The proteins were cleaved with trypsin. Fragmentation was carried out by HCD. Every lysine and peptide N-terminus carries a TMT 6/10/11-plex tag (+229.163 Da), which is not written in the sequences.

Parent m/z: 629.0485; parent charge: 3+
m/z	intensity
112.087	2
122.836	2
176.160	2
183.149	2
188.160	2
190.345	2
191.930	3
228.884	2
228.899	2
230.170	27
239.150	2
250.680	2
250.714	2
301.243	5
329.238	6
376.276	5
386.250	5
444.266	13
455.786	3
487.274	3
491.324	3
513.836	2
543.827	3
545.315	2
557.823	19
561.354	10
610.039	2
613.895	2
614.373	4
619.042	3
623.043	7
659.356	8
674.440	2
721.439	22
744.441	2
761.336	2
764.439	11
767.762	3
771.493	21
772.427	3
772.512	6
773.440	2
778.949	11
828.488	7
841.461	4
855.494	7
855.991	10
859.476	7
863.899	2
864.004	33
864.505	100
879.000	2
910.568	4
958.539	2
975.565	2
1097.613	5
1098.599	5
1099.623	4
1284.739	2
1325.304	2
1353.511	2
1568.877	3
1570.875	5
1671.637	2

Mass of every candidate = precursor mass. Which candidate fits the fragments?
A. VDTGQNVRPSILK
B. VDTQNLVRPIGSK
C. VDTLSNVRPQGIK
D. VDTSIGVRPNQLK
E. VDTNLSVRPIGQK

Option E. Ion types: b and y; matched: 7 for A, 6 for B, 14 for C, 6 for D and 16 for E.

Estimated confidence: confident
Peak annotations:
376.276 → y1
561.354 → y3
674.440 → y4
771.493 → y5
386.250 → y5^2+
513.836 → y7^2+
613.895 → y9^2+
721.439 → y11^2+
778.949 → y12^2+
329.238 → b1
444.266 → b2
545.315 → b3
659.356 → b4
859.476 → b6
958.539 → b7
557.823 → b8^2+
910.568 → y6-NH3
455.786 → y6-NH3^2+
841.461 → b6-H2O
1097.613 → b8-NH3
301.243 → a1
623.043 → parent-H2O^3+
112.087 → Imm-R-NH3
230.170 → whole tag